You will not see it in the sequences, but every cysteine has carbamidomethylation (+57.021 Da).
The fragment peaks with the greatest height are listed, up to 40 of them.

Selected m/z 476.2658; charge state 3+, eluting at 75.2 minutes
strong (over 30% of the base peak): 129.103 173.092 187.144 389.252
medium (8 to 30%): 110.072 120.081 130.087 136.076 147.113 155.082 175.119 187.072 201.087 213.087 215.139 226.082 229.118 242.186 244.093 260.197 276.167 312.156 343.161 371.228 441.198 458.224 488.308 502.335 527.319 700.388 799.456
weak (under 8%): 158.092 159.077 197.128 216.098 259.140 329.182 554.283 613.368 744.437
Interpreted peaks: {"147.11": "y1 +K", "260.20": "y2 +L", "488.31": "y4 +VE", "700.39": "y6 +PD", "799.46": "y7 +V", "201.09": "b2 +AE", "129.10": "y1-H2O", "130.09": "y1-NH3", "242.19": "y2-H2O", "371.23": "y3-H2O", "173.09": "a2", "312.16": "int(VPD)", "441.20": "int(PDVE)", "554.28": "int(PDVEL)"}
Call: AEGEIKVPDVELK (high, 99%)
Modified residues: none
Chemical formula: C63H107N15O22
Theoretical neutral mass: 1425.7715 Da
Protein match: AHNAK nucleoprotein (Ahnak, E9Q616)
Protein's organism: Mus musculus

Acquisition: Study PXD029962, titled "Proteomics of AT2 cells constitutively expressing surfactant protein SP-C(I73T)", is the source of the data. The sample originates from Mus musculus. Sample details: strain: C57BL/6J; material: isolated lung alveolar type 2 cells; genotype: Sftpc I73T knock-in (I73T/CreERT). Protein digestion was performed with trypsin. The spectra come from Q Exactive HF, and fragmentation was by HCD.